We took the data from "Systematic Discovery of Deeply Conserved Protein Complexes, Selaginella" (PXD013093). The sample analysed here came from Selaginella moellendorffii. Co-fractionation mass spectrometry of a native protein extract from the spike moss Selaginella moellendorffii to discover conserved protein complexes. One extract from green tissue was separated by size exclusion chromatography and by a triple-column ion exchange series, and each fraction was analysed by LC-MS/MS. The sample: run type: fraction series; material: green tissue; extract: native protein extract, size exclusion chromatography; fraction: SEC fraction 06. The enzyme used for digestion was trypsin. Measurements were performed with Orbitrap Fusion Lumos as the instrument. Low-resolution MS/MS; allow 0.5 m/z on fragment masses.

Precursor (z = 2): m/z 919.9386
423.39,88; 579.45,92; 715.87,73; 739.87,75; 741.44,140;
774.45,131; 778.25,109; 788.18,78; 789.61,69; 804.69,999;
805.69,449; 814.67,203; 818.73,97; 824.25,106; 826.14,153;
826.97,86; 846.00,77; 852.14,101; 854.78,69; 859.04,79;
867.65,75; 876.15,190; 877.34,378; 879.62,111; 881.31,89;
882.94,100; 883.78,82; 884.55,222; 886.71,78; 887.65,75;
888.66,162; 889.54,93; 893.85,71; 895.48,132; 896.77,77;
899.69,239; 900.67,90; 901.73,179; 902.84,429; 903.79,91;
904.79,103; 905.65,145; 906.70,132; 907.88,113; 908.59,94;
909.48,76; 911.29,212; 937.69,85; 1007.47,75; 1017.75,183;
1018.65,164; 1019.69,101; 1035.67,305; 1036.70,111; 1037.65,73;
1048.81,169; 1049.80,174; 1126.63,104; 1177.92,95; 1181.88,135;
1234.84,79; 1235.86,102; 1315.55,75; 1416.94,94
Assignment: FVDENGEMLPQGVEFK
Estimated probability: 0.90
Other contenders: none found
Formula: C82H123N19O27S | Theoretical neutral mass: 1837.8557 Da | Explained intensity: 39% | Bonds covered: 6 of 15 | Stretches of unproven order: F1-N5, M8-L9, P10-Q11, G12-V13, E14-K16
Annotated peaks: 804.69 = y7; 805.69 = y7 isotope; 1035.67 = b9; 899.69 = y8-18; 911.29 = parent-18^2; 1017.75 = b9-18; 1048.81 = y9; 905.65 = b8-17; 774.45 = b7-17; 1036.70 = b9 isotope; 1177.92 = y10; 1416.94 = b13; 579.45 = y5; 900.67 = y8-18 isotope; 423.39 = y3; 1234.84 = y11; 788.18 = y14-18^2